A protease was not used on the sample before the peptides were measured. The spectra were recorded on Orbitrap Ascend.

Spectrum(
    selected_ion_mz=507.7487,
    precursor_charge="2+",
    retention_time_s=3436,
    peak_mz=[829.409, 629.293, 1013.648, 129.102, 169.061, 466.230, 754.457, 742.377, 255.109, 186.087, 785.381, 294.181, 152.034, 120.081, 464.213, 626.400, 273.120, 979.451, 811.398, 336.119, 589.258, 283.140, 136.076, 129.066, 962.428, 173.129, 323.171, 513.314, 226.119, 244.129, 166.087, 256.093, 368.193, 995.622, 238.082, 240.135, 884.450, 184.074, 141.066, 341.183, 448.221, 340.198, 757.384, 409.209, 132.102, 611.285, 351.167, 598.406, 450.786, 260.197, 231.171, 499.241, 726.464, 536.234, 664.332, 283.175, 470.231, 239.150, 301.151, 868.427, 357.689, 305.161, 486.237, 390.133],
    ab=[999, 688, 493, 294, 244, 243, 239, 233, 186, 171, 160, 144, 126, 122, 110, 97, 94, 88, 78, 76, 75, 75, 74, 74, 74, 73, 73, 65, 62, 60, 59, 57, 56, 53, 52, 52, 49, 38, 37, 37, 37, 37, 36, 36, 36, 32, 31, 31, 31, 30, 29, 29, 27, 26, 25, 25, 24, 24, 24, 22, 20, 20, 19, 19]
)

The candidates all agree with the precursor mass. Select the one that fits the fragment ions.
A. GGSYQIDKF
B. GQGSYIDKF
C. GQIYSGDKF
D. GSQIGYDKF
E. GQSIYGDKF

(E)

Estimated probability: 99%
Peak identities:
- 166.087: y1+
- 294.181: y2+
- 409.209: y3+
- 466.230: y4+
- 629.293: y5+
- 742.377: y6+
- 829.409: y7+
- 186.087: b2+
- 273.120: b3+
- 448.221: y4-H2O+
- 611.285: y5-H2O+
- 811.398: y7-H2O+
- 470.231: y8-H2O++
- 169.061: b2-NH3+
- 255.109: b3-H2O+
- 256.093: b3-NH3+
- 368.193: b4-H2O+
- 589.258: b6-NH3+
- 499.241: p-NH3++
- 244.129: int. DK
- 301.151: int. GDK
- 336.119: int. YGD
- 464.213: int. YGDK
- 120.081: Imm-F
- 136.076: Imm-Y